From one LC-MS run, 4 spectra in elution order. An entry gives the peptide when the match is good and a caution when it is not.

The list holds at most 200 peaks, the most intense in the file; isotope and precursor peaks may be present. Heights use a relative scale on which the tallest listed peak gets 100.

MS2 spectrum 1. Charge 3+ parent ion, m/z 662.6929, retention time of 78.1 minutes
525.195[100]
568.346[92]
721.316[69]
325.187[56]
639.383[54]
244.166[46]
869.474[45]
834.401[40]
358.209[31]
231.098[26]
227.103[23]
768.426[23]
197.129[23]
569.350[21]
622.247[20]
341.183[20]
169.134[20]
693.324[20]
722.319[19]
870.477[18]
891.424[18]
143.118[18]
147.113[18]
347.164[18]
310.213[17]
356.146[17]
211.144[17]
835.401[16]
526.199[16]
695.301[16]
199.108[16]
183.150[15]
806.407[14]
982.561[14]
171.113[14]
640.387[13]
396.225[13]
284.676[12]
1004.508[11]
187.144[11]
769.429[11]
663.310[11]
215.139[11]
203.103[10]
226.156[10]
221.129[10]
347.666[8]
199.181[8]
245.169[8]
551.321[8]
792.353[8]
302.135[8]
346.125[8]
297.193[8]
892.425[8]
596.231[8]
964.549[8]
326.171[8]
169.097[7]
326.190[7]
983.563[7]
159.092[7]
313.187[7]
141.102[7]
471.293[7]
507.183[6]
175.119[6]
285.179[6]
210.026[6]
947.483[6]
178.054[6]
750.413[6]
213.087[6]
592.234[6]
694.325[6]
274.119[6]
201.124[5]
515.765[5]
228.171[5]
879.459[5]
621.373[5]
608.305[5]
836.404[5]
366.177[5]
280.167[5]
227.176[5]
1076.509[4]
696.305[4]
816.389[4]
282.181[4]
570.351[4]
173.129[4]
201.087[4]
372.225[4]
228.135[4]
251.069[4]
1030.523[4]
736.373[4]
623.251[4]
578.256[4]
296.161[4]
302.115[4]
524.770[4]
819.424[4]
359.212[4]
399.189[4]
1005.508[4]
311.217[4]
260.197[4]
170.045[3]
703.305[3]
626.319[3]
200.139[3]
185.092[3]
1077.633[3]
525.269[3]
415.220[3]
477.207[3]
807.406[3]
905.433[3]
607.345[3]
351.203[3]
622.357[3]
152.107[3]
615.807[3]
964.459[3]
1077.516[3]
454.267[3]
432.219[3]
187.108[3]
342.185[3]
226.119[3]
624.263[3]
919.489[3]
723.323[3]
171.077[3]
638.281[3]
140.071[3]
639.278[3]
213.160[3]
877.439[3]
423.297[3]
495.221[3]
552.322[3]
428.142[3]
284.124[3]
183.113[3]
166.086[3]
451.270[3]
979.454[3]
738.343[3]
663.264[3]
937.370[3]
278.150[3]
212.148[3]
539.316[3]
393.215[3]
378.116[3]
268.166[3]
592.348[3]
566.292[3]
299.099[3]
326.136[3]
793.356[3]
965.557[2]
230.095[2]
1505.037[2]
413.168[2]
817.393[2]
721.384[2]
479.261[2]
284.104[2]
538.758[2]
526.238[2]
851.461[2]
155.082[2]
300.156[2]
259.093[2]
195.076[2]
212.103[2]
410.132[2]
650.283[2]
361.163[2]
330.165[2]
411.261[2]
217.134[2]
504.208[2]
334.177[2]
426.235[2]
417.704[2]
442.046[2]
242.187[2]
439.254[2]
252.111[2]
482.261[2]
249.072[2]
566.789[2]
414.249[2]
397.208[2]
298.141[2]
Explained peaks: 147.113 y1 +K, 244.166 y2 +P, 358.209 y3 +N, 471.293 y4 +L, 568.346 y5 +P, 284.676 y5 2+, 639.383 y6 +A, 768.426 y7 +E, 869.474 y8 +T, 982.561 y9 +L, 187.108 b2 +VS, 300.156 b3 +P[Oxidation], 695.301 b6 +EEH, 792.353 b7 +P, 891.424 b8 +V, 1004.508 b9 +L, 226.156 y2-H2O, 341.183 y3-NH3, 454.267 y4-NH3, 551.321 y5-NH3, 622.357 y6-NH3, 750.413 y7-H2O, 851.461 y8-H2O, 426.235 y8-H2O 2+, 964.549 y9-H2O, 1077.633 y10-H2O, 539.316 y10-H2O 2+, 169.097 b2-H2O, 282.181 internal-APL, 284.124 internal-TEA-H2O, 298.141 internal-EAP, 302.135 internal-TEA, 310.213 internal-PVL, 325.187 internal-PLN, 396.225 internal-APLN, 399.189 internal-TEAP, 415.220 internal-LTEA, 423.297 internal-PVLL, 245.169 y2 M+1, 285.179 y5 2+ M+1, 311.217 internal-PVL M+1, 326.190 internal-PLN M+1, 342.185 y3-NH3 M+1, 359.212 y3 M+1, 552.322 y5-NH3 M+1, 569.350 y5 M+1, 570.351 y5 M+2, 640.387 y6 M+1, 696.305 b6 M+1, 769.429 y7 M+1, 793.356 b7 M+1, 870.477 y8 M+1, 892.425 b8 M+1, 965.557 y9-H2O M+1, 983.563 y9 M+1, 1005.508 b9 M+1
Leading candidate: VSP[Oxidation]EEHPVLLTEAPLNPK
Estimated probability: 30%
Alternatives: VSPEEH[Oxidation]PVLLTEAPLNPK, probability 30%; something else, probability 40%
Precursor neutral mass: 1985.057 Da

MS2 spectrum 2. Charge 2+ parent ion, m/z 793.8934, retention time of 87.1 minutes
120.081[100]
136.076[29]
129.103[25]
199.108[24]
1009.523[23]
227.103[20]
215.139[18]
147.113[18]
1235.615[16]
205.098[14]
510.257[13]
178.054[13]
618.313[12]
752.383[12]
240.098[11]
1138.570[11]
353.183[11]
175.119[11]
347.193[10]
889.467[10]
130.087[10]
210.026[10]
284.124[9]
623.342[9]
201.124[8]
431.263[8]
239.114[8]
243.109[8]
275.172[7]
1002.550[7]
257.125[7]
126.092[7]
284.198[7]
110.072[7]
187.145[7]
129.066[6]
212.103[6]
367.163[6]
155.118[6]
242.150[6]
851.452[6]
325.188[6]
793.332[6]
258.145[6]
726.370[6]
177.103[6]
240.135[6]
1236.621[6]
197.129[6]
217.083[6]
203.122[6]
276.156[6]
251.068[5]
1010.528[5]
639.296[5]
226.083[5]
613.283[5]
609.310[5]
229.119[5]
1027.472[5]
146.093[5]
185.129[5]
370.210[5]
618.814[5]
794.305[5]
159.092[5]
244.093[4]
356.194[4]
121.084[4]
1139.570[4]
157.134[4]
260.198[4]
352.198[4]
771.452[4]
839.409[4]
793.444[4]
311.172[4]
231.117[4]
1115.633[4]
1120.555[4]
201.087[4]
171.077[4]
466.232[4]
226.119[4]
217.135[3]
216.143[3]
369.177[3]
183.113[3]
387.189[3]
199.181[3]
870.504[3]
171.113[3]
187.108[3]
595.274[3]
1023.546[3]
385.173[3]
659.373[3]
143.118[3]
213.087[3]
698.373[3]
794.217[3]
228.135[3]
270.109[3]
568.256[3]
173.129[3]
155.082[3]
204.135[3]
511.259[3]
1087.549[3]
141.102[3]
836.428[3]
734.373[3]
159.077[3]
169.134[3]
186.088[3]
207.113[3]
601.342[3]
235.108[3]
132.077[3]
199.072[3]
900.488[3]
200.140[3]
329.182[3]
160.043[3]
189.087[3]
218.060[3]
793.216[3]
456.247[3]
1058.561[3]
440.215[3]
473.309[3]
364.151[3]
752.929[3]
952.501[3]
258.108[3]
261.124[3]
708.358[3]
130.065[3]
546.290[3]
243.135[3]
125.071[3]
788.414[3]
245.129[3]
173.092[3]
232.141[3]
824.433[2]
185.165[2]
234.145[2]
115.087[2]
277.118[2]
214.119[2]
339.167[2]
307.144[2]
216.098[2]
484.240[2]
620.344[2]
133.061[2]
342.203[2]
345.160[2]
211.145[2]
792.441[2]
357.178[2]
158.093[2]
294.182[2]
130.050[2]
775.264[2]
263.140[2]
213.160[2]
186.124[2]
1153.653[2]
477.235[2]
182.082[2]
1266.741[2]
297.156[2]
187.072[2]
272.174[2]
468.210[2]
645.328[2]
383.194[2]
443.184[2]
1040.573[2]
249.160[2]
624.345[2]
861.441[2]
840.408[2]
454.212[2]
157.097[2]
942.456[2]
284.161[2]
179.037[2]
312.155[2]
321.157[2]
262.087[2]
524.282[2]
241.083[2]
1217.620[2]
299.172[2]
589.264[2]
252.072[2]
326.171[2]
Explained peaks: none made
Leading candidate: no peptide assigned
Precursor neutral mass: 1585.772 Da

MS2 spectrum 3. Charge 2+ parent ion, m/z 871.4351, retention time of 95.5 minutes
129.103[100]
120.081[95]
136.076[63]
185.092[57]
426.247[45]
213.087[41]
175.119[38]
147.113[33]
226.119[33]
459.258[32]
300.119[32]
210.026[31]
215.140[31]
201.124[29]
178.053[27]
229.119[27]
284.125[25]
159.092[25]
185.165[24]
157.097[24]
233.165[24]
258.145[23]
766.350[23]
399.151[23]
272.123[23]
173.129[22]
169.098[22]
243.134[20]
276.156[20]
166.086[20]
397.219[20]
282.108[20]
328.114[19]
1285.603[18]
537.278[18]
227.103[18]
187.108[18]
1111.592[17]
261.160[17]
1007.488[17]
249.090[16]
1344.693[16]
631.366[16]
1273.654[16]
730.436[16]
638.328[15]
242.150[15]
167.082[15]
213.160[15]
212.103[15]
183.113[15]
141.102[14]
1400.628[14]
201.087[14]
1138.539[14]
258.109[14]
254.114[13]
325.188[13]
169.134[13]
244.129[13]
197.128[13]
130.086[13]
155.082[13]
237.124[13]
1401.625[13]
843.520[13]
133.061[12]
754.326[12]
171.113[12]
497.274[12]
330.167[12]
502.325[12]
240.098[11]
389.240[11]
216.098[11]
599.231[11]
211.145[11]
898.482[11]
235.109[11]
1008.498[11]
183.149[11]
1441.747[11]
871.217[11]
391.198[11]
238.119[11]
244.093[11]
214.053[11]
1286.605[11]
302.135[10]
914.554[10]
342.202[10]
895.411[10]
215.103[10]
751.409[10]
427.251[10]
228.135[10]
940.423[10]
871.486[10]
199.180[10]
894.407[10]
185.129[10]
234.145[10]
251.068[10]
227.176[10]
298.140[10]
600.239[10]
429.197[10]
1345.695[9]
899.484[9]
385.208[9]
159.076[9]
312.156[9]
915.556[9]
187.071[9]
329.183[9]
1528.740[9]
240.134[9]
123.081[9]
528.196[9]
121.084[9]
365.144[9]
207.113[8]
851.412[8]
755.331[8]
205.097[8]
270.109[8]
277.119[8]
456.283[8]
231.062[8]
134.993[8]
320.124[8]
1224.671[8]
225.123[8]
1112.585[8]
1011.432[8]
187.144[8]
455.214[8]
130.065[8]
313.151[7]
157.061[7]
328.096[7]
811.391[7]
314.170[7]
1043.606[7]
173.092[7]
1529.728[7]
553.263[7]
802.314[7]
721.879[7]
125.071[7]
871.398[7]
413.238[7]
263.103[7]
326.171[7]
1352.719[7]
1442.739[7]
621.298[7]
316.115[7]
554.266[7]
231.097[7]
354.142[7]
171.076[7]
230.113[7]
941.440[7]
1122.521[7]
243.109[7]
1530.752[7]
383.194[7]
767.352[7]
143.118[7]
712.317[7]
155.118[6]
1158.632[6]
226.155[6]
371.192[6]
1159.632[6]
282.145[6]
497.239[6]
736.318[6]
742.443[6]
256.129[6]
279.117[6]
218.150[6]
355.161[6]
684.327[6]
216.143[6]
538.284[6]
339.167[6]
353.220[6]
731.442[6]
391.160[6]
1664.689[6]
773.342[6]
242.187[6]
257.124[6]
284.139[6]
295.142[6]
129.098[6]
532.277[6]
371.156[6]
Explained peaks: 175.119 y1 +R, 537.278 y4 +FTN, 766.350 y7 +GGD, 894.407 y8 +Q, 1007.488 y9 +I, 1138.539 y10 +M, 1285.603 y11 +F, 1400.628 y12 +D, 213.160 b2 +VI, 456.283 b4 +KD, 185.165 a2, 120.081 imm. F, 121.084 imm. F M+1, 538.284 y4 M+1, 767.352 y7 M+1, 895.411 y8 M+1, 1008.498 y9 M+1, 1286.605 y11 M+1, 1401.625 y12 M+1
Leading candidate: VIKDFMIQGGDFTNR picked at isotope +1
Estimated probability: 90%
Alternatives: none
Formula: C77H121N21O23S | Backbone bonds with an ion: 9 of 14 | Precursor neutral mass: 1740.856 Da (M+1 peak)

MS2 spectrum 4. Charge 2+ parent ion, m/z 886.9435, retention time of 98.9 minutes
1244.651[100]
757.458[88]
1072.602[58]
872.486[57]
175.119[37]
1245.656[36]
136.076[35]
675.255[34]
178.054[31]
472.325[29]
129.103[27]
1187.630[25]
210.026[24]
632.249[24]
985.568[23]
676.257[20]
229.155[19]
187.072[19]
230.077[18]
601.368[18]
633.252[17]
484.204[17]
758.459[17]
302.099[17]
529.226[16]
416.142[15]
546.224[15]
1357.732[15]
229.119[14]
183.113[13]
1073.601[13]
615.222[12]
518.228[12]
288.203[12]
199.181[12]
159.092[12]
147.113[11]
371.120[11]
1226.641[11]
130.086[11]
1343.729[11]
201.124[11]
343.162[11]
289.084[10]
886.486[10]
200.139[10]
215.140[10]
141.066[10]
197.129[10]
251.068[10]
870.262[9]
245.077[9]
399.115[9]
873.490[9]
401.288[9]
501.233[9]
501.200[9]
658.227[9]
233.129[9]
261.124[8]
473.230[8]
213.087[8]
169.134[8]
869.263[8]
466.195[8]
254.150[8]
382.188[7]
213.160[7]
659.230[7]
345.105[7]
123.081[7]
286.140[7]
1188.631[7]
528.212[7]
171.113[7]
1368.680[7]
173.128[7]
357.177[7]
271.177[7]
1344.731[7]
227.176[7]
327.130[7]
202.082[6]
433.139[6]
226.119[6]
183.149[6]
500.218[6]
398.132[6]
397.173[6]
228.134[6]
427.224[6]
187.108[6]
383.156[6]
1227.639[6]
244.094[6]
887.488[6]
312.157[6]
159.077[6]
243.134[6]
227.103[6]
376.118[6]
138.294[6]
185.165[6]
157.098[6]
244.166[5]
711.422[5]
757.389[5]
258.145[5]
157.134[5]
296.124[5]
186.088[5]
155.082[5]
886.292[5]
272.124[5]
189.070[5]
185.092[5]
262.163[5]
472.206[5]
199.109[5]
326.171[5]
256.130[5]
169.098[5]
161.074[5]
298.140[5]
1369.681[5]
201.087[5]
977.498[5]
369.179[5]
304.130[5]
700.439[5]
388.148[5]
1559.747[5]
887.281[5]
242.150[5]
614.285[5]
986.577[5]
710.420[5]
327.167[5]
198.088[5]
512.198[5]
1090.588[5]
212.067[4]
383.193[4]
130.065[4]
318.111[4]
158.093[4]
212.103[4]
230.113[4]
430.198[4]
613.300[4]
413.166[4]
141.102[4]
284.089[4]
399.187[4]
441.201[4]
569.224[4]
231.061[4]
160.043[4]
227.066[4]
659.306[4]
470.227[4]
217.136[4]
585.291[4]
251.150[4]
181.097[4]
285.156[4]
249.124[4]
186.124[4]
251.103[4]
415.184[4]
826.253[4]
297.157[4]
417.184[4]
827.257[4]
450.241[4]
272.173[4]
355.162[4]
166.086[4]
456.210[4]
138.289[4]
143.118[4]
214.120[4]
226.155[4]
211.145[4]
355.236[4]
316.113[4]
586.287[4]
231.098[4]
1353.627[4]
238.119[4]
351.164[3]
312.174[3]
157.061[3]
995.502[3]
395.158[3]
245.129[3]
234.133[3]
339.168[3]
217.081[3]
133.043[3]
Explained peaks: 175.119 y1 +R, 288.203 y2 +I, 401.288 y3 +L, 472.325 y4 +A, 601.368 y5 +E, 700.439 y6 +V, 757.458 y7 +G, 872.486 y8 +D, 985.568 y9 +L, 1072.602 y10 +S, 1187.630 y11 +D, 1244.651 y12 +G, 1357.732 y13 +L, 187.072 b2 +AD, 302.099 b3 +D, 416.142 b4 +N, 529.226 b5 +L, 158.093 y1-NH3, 271.177 y2-NH3, 1226.641 y12-H2O, 284.089 b3-H2O, 398.132 b4-H2O, 399.115 b4-NH3, 512.198 b5-NH3, 569.224 b6-NH3, 159.077 a2, 388.148 a4, 501.233 a5, 129.103 internal-GV-CO, 143.118 internal-LG-CO, 157.098 internal-GV, 171.113 internal-LG, 173.128 internal-SL-CO, 183.113 internal-SL-H2O, 199.181 internal-LI-CO, 200.139 internal-NL-CO, 201.087 internal-EA, 201.124 internal-SL, 202.082 internal-DN-CO, 227.176 internal-LI, 228.134 internal-NL, 229.119 internal-LD, 230.077 internal-DN, 231.061 internal-DD, 272.124 internal-DGV, 285.156 internal-NLG, 286.140 internal-LGD, 343.162 internal-DNL, 345.105 internal-DDN, 357.177 internal-GVEA, 758.459 y7 M+1, 873.490 y8 M+1, 986.577 y9 M+1, 1073.601 y10 M+1, 1188.631 y11 M+1, 1227.639 y12-H2O M+1, 1245.656 y12 M+1
Leading candidate: ADDNLGDSLDGVEALIR
Estimated probability: 99%
Alternatives: none
Formula: C73H121N21O30 | Error: +7.7 ppm | Backbone bonds with an ion: 15 of 16 | Precursor neutral mass: 1771.872 Da

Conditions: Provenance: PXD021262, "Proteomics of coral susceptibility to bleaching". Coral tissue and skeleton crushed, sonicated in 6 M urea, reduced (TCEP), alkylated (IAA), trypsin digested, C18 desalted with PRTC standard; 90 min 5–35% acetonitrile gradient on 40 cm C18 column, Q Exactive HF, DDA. Conditions of this sample: organism: Montipora capitata; material: coral tissue and skeletal matrix. Digestion: trypsin. The spectra were recorded with HCD fragmentation.